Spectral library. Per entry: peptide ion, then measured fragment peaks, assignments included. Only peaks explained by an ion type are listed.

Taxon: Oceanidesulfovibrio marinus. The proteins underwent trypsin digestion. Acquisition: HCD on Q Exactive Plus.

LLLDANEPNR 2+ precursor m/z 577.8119
158.092 3 y1-NH3
175.119 15 y1
199.180 100 a2
201.123 4 internal LD-CO
227.175 56 b2
229.118 8 internal LD
300.154 4 internal LDA
342.202 4 internal LLD
369.188 9 y3-NH3
386.214 29 y3
413.241 2 internal LLDA
497.244 2 y4-H2O
515.258 6 y4
612.272 2 y5-NH3
629.299 13 y5
683.309 2 y6-NH3
700.337 37 y6
798.336 3 y7-NH3
815.364 42 y7
911.422 3 y8-NH3
928.448 50 y8
1041.532 6 y9
Certainty: high

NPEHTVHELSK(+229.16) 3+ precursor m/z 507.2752
102.055 16 imm. E
110.071 86 imm. H
184.108 9 a2
195.076 19 b2-NH3
212.103 11 b2
230.170 32 whole tag
338.183 10 internal HTV
376.275 40 y1
408.192 15 b7++
421.750 25 y5++
463.307 100 y2
576.391 69 y3
581.333 12 y8-H2O++
590.338 27 y8++
654.858 11 y9++
705.435 43 y4
842.490 14 y5
Certainty: high